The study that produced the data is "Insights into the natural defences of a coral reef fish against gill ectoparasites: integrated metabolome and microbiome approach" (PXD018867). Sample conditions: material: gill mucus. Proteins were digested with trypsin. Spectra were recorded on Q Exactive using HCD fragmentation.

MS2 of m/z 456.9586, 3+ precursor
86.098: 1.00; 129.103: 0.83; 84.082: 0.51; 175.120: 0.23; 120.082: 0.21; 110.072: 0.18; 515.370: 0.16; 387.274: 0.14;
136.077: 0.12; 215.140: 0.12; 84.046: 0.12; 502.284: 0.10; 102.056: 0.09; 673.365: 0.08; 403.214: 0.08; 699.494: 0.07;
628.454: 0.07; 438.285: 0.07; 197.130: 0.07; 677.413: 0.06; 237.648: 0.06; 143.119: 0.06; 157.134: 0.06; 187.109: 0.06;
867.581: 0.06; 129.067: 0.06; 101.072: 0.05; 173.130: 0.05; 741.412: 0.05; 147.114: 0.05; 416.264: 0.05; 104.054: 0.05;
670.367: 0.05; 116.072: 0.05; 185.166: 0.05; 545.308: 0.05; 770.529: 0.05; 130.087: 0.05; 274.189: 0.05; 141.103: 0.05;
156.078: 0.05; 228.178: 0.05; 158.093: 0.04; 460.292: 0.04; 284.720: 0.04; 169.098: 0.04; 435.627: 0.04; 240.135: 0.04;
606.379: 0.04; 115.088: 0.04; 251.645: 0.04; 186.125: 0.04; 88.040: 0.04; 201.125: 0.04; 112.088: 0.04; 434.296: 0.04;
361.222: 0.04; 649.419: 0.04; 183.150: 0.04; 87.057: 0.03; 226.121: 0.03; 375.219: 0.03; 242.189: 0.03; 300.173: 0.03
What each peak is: y1 175.120, y2 274.189, y3 387.274, y4 515.370, y5 628.454, y6 699.494, y7 770.529, y8 867.581, y8^2 434.296, b3 403.214, b4 502.284, b4^2 251.645, b5^2 300.173, b7 741.412, y1-NH3 158.093, b4-CH4SO 438.285, b6-CH4SO 606.379, b7-CH4SO 677.413, a3 375.219, prec-CH4SO^3 435.627, int. PAA 240.135, immonium K-NH3 84.082, immonium L/I 86.098, immonium M 104.054, immonium R-NH3 112.088
Possible identities:
* RM[Oxidation]VVPAALKIVR, probability 0.99
Calculated monoisotopic mass: 1367.8435 Da
Intensity explained: 49%
Cleavages seen: 9 of 11
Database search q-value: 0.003
Precursor neutral mass: 1367.854 Da
Order not shown by the fragments: R1-V3